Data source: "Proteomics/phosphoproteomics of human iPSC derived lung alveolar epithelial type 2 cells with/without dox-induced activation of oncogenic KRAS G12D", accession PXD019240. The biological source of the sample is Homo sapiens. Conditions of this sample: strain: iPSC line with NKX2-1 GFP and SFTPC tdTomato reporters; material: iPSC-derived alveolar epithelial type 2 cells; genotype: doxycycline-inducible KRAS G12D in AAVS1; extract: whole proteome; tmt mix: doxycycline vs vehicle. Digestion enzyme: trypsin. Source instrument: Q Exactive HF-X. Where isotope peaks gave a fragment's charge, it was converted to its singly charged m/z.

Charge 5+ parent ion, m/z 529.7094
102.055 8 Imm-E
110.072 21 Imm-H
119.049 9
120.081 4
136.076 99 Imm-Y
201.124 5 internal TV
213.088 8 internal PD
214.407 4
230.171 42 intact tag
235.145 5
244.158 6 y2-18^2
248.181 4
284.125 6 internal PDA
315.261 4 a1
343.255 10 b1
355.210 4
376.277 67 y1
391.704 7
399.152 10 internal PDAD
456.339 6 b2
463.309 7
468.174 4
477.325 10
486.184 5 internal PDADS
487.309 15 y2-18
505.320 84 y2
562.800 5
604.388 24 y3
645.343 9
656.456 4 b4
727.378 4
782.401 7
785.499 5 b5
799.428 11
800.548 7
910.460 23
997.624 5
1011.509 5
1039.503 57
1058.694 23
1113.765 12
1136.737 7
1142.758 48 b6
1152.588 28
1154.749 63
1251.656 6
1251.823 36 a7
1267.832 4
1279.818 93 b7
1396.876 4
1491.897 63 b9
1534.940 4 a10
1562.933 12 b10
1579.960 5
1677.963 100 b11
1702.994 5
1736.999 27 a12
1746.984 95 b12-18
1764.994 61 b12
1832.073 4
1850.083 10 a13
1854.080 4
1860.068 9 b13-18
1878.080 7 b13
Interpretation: [+229.1629]-IITVEK[+229.1629]HPDADSLYVEK[+229.1629] - 99%
Mods: a TMT 6/10/11-plex tag on the N-terminus, a TMT 6/10/11-plex tag on K6 and a TMT 6/10/11-plex tag on K17; Elemental formula: C112[13C]12H201N24[15N]3O35; Mass error: +0.5 ppm; Explained intensity: 74%; Cleavages seen: 14 of 16; Protein match: Tyrosine--tRNA ligase, cytoplasmic (YARS1, P54577); Species: Homo sapiens